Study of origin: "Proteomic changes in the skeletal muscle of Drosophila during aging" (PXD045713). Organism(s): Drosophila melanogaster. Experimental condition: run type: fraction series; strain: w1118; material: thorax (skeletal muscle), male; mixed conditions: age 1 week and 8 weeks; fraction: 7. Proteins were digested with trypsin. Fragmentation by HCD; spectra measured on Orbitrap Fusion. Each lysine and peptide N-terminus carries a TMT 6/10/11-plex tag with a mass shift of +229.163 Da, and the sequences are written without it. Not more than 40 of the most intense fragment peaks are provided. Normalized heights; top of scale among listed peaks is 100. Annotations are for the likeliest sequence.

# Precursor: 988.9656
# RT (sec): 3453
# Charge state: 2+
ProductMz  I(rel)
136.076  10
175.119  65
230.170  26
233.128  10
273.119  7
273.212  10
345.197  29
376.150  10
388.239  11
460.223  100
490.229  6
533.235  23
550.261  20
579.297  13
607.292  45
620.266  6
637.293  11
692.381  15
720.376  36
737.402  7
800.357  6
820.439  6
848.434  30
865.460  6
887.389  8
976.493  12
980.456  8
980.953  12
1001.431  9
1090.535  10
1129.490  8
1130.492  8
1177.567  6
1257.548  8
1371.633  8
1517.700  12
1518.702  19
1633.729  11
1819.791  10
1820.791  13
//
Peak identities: [(175.119, "y1"), (550.261, "y4"), (637.293, "y5"), (800.357, "y6"), (887.389, "y7"), (1001.431, "y8"), (1129.490, "y9"), (1257.548, "y10"), (1517.700, "y12"), (345.197, "b1"), (460.223, "b2"), (607.292, "b3"), (720.376, "b4"), (848.434, "b5"), (976.493, "b6"), (1090.535, "b7"), (1177.567, "b8"), (273.119, "y2-NH3"), (533.235, "y4-NH3"), (620.266, "y5-NH3"), (579.297, "a3"), (692.381, "a4"), (820.439, "a5"), (980.456, "parent-NH3 2+"), (376.150, "internal PYD"), (136.076, "immonium Y"), (230.170, "cleaved tag"), (980.953, "parent-NH3 2+ iso1"), (1130.492, "y9 iso1"), (1518.702, "y12 iso1")]
First choice: DDFLQQNSYSPYDR (confidence 0.99)
Formula: C84[13C]4H126N21[15N]O30; Calculated mass: 1975.9115 Da; Intensity explained: 86%; Backbone bonds with an ion: 11 of 13; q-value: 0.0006; Protein's organism: Drosophila melanogaster; Neutral mass: 1975.917 Da